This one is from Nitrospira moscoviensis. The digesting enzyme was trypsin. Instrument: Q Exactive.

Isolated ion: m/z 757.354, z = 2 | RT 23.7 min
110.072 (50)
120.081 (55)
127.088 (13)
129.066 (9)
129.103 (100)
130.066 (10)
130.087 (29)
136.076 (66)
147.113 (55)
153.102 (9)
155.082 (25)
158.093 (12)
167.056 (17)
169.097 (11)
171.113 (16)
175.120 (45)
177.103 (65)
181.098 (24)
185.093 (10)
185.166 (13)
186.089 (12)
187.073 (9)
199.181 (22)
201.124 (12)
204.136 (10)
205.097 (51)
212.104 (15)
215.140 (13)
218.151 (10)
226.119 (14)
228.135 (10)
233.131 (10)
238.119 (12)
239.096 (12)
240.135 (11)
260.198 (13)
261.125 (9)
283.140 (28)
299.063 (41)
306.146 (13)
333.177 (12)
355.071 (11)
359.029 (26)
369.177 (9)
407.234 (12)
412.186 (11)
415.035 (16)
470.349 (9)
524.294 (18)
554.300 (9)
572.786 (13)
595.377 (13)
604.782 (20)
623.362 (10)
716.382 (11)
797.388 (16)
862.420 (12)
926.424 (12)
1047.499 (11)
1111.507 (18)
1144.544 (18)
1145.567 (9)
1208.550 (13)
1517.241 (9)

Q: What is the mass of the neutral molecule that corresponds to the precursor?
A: Neutral mass = 2 × (m/z − 1.00728) = 1512.693 Da.

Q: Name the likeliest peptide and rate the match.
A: GFTPGQENEFM(ox)IK
Match confidence: 99%

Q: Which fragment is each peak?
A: 147.113: y1 | 260.198: y2 | 407.234: y3 | 554.300: y4 | 797.388: y6 | 926.424: y7 | 1111.507: y9 | 1208.550: y10 | 604.782: y10++ | 205.097: b2 | 306.146: b3 | 129.103: y1-H2O | 130.087: y1-NH3 | 572.786: y10-CH4SO++ | 177.103: a2 | 283.140: int. PGQ | 120.081: Imm-F

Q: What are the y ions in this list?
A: y1, y2, y3, y4, y6, y7, y9 and y10.